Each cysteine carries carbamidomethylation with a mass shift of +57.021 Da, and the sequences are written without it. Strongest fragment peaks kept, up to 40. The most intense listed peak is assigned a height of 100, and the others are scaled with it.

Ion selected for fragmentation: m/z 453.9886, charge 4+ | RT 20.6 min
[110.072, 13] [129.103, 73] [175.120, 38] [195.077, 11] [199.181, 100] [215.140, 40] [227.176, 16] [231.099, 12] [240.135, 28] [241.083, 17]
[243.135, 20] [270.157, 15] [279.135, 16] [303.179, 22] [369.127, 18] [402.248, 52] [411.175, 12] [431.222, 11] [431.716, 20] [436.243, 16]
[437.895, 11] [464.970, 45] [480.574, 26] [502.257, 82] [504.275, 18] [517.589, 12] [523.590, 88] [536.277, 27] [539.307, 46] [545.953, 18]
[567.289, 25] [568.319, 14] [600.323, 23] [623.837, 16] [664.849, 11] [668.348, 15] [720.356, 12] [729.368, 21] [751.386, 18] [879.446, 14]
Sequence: LLEEEKKQM[Oxidation]EHVQR
Confidence: high, 99%
Monoisotopic mass: 1811.9200 Da
Share of listed intensity explained: 46%
Bonds covered: 11 of 13
Protein: THO complex subunit 2 (THOC2, Q8NI27)
Organism: Homo sapiens
Precursor neutral mass: 1811.925 Da
Residues whose order the peaks leave open: K7-M9
Ion assignments:
m/z 175.120: y1
m/z 303.179: y2
m/z 402.248: y3
m/z 539.307: y4
m/z 270.157: y4++
m/z 668.348: y5
m/z 536.277: y8++
m/z 600.323: y9++
m/z 664.849: y10++
m/z 729.368: y11++
m/z 567.289: y13+++
m/z 227.176: b2
m/z 751.386: y6-CH4SO
m/z 879.446: y7-CH4SO
m/z 504.275: y8-CH4SO++
m/z 568.319: y9-CH4SO++
m/z 720.356: y11-H2O++
m/z 199.181: a2
m/z 110.072: Imm-H

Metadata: Source species: Homo sapiens. The protease used was trypsin. The fragmentation method was HCD.